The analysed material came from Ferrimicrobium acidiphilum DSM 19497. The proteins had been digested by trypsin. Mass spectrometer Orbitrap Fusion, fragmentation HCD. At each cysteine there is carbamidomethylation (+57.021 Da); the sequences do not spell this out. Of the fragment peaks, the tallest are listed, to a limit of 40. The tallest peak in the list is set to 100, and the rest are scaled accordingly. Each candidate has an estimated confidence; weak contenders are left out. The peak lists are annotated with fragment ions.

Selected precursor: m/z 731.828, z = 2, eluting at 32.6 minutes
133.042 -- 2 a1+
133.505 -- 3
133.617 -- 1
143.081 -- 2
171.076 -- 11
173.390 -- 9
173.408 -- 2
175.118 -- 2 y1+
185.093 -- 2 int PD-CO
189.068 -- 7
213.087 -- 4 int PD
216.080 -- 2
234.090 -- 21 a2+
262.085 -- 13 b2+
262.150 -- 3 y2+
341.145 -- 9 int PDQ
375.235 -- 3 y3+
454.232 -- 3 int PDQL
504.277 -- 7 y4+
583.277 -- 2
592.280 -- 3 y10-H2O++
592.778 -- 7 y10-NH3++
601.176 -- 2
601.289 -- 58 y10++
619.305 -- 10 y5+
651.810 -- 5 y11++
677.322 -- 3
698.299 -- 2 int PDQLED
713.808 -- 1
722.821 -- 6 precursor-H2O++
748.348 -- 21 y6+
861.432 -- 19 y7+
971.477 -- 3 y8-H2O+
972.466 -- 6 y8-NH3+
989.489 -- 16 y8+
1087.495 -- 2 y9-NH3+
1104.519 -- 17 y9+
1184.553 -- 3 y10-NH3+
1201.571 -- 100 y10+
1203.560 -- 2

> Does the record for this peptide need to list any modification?
No modification to report.

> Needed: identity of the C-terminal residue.
Arginine [R].

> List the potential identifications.
CTPDQLEDELSR
Posterior probability: 99%

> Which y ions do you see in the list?
y1, y2, y3, y4, y5, y6, y7, y8, y9, y10 and y11.

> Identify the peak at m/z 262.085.
m/z 262.085, ion b2+, the first 2 residues (CT), charge 1+.

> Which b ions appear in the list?
b2.